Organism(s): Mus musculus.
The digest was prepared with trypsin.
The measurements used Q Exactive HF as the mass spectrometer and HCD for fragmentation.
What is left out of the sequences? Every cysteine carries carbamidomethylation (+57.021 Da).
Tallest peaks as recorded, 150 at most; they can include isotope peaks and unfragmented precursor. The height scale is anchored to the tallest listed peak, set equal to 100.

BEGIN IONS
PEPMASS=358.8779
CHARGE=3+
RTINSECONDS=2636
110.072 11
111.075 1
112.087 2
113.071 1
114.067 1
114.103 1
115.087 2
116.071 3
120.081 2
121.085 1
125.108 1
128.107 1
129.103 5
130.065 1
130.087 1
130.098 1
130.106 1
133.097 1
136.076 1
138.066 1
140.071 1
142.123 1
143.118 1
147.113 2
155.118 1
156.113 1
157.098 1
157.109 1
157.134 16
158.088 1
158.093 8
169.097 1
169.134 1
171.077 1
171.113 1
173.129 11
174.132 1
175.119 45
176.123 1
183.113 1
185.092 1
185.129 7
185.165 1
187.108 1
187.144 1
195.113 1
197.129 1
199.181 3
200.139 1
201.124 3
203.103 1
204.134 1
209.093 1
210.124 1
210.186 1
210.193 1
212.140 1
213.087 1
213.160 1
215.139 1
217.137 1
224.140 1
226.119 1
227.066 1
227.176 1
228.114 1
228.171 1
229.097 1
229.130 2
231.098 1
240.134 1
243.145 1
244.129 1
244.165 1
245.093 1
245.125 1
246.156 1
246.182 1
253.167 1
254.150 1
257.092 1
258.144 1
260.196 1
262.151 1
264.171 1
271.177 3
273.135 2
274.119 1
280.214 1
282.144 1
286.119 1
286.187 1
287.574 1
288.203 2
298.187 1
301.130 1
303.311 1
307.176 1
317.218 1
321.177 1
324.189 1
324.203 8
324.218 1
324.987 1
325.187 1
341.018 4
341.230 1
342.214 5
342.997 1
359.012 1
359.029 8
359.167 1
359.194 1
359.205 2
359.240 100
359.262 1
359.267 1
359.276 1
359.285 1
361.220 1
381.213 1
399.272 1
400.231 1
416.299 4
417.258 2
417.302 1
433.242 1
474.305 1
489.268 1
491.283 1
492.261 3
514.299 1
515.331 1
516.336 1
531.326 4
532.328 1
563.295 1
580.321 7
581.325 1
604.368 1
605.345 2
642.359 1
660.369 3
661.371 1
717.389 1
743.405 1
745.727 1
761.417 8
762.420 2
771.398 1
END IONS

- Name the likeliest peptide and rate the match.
  LSLTEDKLR
Estimated probability: 99%

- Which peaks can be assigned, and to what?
  175.119 is y1, 288.203 is y2, 416.299 is y3, 531.326 is y4, 660.369 is y5, 761.417 is y6, 381.213 is y6++, 201.124 is b2, 157.109 is y1-H2O, 158.093 is y1-NH3, 271.177 is y2-NH3, 399.272 is y3-NH3, 200.139 is y3-NH3++, 514.299 is y4-NH3, 642.359 is y5-H2O, 743.405 is y6-H2O, 183.113 is b2-H2O, 173.129 is a2, 187.144 is int LT-CO, 197.129 is int LT-H2O, 203.103 is int TE-CO, 213.087 is int TE-H2O, 215.139 is int LT, 231.098 is int TE, 244.129 is int DK, 112.087 is Imm-R-NH3, 174.132 is a2 isotope, 176.123 is y1 isotope, 417.302 is y3 isotope, 532.328 is y4 isotope, 661.371 is y5 isotope, 762.420 is y6 isotope

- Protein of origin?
  POC1 centriolar protein homolog B (Poc1b, Q8BHD1), residues 451 to 459.

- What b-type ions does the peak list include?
  b2.

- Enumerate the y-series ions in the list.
  y1, y2, y3, y4, y5 and y6.